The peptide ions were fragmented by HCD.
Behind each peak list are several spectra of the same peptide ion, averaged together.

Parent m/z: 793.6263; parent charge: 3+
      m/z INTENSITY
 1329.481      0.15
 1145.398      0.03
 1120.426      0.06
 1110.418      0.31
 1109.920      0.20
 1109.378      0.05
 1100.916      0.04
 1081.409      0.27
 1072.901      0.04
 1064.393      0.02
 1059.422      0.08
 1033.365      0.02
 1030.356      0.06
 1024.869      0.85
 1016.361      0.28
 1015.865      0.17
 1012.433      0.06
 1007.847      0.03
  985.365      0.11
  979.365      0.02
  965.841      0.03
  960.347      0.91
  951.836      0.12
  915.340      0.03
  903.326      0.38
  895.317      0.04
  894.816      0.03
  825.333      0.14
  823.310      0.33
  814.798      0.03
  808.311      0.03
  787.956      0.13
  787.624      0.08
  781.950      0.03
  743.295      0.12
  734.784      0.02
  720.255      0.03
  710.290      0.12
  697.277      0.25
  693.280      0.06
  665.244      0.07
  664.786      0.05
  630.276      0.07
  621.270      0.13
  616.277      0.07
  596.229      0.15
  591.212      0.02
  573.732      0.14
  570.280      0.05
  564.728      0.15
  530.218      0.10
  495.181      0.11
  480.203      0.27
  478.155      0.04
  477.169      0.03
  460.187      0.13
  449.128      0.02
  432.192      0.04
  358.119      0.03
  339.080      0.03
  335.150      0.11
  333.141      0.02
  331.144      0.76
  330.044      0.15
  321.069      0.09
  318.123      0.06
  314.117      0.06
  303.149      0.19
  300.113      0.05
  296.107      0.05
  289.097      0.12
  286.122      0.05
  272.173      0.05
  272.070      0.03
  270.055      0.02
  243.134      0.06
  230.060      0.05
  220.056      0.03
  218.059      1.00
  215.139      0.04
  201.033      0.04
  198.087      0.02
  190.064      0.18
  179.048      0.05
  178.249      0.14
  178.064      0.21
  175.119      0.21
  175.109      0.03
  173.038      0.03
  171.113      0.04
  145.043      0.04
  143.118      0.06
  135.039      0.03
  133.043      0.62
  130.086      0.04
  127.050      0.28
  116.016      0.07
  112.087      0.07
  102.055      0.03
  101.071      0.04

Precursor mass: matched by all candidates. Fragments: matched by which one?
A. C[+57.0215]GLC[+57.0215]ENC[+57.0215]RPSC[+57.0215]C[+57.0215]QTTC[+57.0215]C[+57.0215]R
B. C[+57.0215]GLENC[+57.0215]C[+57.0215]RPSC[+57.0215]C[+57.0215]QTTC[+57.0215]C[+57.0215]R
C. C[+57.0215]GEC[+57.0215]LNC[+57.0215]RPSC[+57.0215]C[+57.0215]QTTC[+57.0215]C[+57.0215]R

Choose B, C[+57.0215]GLENC[+57.0215]C[+57.0215]RPSC[+57.0215]C[+57.0215]QTTC[+57.0215]C[+57.0215]R. Tally of matched b and y ions: 17 for A, 20 for B and 15 for C.

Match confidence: 0.99
Annotation: 175.119 is y1; 335.150 is y2; 495.181 is y3; 596.229 is y4; 697.277 is y5; 825.333 is y6; 985.365 is y7; 1145.398 is y8; 1329.481 is y10; 665.244 is y10++; 743.295 is y11++; 823.310 is y12++; 903.326 is y13++; 960.347 is y14++; 1024.869 is y15++; 1081.409 is y16++; 1109.920 is y17++; 218.059 is b2; 331.144 is b3; 460.187 is b4; 318.123 is y2-NH3; 477.169 is y3-H2O; 478.155 is y3-NH3; 808.311 is y6-NH3; 734.784 is y11-NH3++; 814.798 is y12-NH3++; 894.816 is y13-NH3++; 951.836 is y14-NH3++; 1015.865 is y15-H2O++; 1016.361 is y15-NH3++; 1072.901 is y16-NH3++; 1100.916 is y17-H2O++; 1033.365 is b8-NH3; 133.043 is a1; 190.064 is a2; 303.149 is a3; 432.192 is a4; 787.624 is precursor-H2O+++; 787.956 is precursor-NH3+++; 143.118 is int GL-CO; 171.113 is int GL; 215.139 is int LE-CO; 243.134 is int LE; 289.097 is int C[+57.0215]Q; 321.069 is int C[+57.0215]C[+57.0215]; 449.128 is int C[+57.0215]C[+57.0215]Q; 591.212 is int NC[+57.0215]C[+57.0215]R; 101.071 is immonium Q; 102.055 is immonium E; 112.087 is immonium R-NH3; 895.317 is y13-NH3++ isotope; 1110.418 is y17++ isotope